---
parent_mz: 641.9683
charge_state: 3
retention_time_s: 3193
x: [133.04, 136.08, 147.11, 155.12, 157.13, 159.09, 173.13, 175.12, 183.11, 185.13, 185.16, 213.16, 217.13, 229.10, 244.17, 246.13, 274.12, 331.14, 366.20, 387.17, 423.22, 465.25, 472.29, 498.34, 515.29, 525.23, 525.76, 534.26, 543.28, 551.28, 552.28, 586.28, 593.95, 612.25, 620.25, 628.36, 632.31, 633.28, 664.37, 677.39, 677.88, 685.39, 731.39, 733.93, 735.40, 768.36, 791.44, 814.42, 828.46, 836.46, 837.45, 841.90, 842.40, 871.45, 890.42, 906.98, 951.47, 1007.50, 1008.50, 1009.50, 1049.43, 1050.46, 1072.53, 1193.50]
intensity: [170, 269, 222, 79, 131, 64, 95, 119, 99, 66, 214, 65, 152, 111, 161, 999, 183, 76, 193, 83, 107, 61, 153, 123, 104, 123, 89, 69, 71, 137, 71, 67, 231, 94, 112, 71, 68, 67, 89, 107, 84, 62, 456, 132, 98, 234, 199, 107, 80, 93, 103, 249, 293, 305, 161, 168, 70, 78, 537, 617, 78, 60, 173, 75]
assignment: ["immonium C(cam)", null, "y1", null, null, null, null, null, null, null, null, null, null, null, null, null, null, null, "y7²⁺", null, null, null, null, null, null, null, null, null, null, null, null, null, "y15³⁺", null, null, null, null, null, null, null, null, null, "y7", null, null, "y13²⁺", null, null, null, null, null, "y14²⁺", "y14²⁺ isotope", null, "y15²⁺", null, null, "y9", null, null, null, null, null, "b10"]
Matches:
1. SGPFC(cam)RPDFEPSSEALK, fairly confident
Formula: C84H126N22O28S | Theoretical neutral mass: 1922.8833 Da | Error: -0.1 ppm | Protein: NEDD8-activating enzyme E1 catalytic subunit (100117161, A0A7M7HGA5) | Location: 20-36 | Organism: Nasonia vitripennis | Stretches of unproven order: S1-G2, C5-D8, F9-E10, P11-L16

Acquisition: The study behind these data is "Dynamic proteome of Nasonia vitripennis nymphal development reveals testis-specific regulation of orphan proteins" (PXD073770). Sample from Nasonia vitripennis. Protease: trypsin. Spectra were acquired on Q Exactive HF.